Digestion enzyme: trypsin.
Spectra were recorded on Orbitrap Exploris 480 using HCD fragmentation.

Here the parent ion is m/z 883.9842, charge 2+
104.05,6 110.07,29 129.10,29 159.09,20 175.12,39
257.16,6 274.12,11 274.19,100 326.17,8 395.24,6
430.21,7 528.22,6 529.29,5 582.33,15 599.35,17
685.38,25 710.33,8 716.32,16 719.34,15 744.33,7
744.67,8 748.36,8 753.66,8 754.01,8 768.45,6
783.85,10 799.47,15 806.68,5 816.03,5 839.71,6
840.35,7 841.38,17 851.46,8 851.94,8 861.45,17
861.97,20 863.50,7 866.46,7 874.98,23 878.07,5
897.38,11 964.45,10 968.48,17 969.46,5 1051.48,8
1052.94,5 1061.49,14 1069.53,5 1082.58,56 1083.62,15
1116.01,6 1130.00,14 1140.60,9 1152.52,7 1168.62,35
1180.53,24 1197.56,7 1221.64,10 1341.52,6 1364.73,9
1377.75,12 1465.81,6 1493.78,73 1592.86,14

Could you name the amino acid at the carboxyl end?
Arginine, symbol R.

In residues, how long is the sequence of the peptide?
The peptide is 17 residues long.

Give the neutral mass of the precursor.
The m/z less the proton mass (1.00728), all multiplied by 2, is 1765.954 Da.

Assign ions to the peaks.
175.12 -> y_1, 274.19 -> y_2, 599.35 -> y_5, 799.47 -> y_7, 1082.58 -> y_10, 274.12 -> b_3, 430.21 -> b_5, 685.38 -> b_7, 1069.53 -> b_11, 1168.62 -> b_12, 1364.73 -> b_14, 1493.78 -> b_15, 1592.86 -> b_16, 257.16 -> y_2-17, 582.33 -> y_5-17, 1221.64 -> y_11-17, 1377.75 -> y_13-17, 874.98 -> precursor-18(2+), 326.17 -> PVE internal, 104.05 -> M immonium

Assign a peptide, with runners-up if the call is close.
AAMVGVRPGETVPVEVR - secure

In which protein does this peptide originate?
PDZ/DHR/GLGF domain protein (Amuc_0175, B2ULX5), residues 226 to 242.

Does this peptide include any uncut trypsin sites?
Count: 0.

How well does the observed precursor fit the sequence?
Theoretical m/z 883.9827; mass error +1.7 ppm.